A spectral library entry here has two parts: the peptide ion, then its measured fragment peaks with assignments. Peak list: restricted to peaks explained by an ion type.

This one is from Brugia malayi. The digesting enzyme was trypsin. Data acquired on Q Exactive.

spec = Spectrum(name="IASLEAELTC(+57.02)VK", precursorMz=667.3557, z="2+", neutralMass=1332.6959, peaks=[(102.055, 32, "immonium E"), (129.102, 59, "y1-H2O"), (130.086, 27, "y1-NH3"), (133.043, 16, "immonium C(cam)"), (147.112, 60, "y1"), (157.133, 63, "a2"), (159.076, 13, "int(AS)"), (173.128, 71, "int(SL-CO)"), (183.076, 21, "int(EA-H2O)"), (183.112, 14, "int(SL-H2O)"), (185.128, 100, "b2"), (197.128, 29, "int(LT-H2O)"), (201.086, 26, "int(EA)"), (201.122, 46, "int(SL)"), (215.138, 37, "int(LT)"), (225.123, 9, "int(LE-H2O)"), (243.133, 35, "int(LE)"), (246.180, 24, "y2"), (254.149, 46, "b3-H2O"), (262.085, 10, "int(TC(+57.02))"), (272.160, 35, "b3"), (314.169, 15, "int(LEA)"), (330.164, 17, "int(SLE)"), (401.201, 13, "int(ASLE)"), (406.210, 41, "y3"), (507.258, 34, "y4"), (620.343, 27, "y5"), (658.846, 15, "precursor-NH3++"), (749.381, 18, "y6"), (820.419, 61, "y7"), (949.463, 54, "y8"), (1062.542, 17, "y9"), (1149.579, 47, "y10"), (1220.611, 14, "y11")])
Reliability: near certain, 99%

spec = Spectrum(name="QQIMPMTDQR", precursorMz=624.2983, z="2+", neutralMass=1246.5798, peaks=[(101.071, 80, "a1"), (112.087, 15, "immonium R-NH3"), (158.092, 29, "y1-NH3"), (175.119, 66, "y1"), (239.113, 51, "b2-H2O"), (240.097, 47, "b2-NH3"), (257.124, 29, "b2"), (286.150, 21, "y2-NH3"), (303.177, 80, "y2"), (353.182, 51, "b3-NH3"), (615.289, 58, "precursor-H2O++"), (747.343, 100, "y6"), (878.380, 33, "y7"), (991.460, 24, "y8")])
Reliability: near certain, 99%

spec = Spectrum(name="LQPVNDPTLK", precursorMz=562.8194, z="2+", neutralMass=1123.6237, peaks=[(101.072, 14, "immonium Q"), (129.102, 27, "y1-H2O"), (130.087, 23, "y1-NH3"), (147.113, 23, "y1"), (214.155, 8, "a2"), (225.124, 31, "b2-NH3"), (242.150, 59, "b2"), (260.197, 26, "y2"), (311.172, 15, "int(PVN)"), (314.135, 8, "int(DPT)"), (329.146, 7, "int(VND)"), (361.246, 13, "y3"), (426.198, 47, "int(PVND)"), (442.248, 44, "y8++"), (458.297, 65, "y4"), (687.369, 11, "y6"), (786.433, 10, "y7"), (883.489, 100, "y8")])
Reliability: near certain, 99%

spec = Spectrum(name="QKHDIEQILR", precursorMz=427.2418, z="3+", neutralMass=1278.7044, peaks=[(101.071, 22, "a1"), (102.054, 31, "immonium E"), (110.071, 94, "immonium H"), (112.086, 12, "immonium R-NH3"), (120.080, 9, "b2-H2O++"), (158.091, 21, "y1-NH3"), (175.117, 89, "y1"), (189.099, 7, "b3-NH3++"), (239.148, 20, "b2-H2O"), (240.096, 9, "int(EQ-H2O)"), (240.133, 7, "b2-NH3"), (246.119, 13, "b4-H2O++"), (246.611, 13, "b4-NH3++"), (253.091, 34, "int(HD)"), (258.106, 8, "int(EQ)"), (271.174, 27, "y2-NH3"), (288.200, 58, "y2"), (302.660, 12, "b5-H2O++"), (367.181, 14, "b6-H2O++"), (367.673, 9, "b6-NH3++"), (401.283, 62, "y3"), (421.235, 67, "precursor-H2O+++"), (421.565, 100, "precursor-NH3+++"), (431.704, 7, "b7-NH3++"), (491.228, 12, "b4-H2O"), (492.215, 43, "b4-NH3"), (512.313, 33, "y4-NH3"), (529.341, 63, "y4"), (605.298, 10, "b5-NH3"), (640.372, 13, "y5-H2O"), (658.383, 42, "y5")])
Reliability: near certain, 99%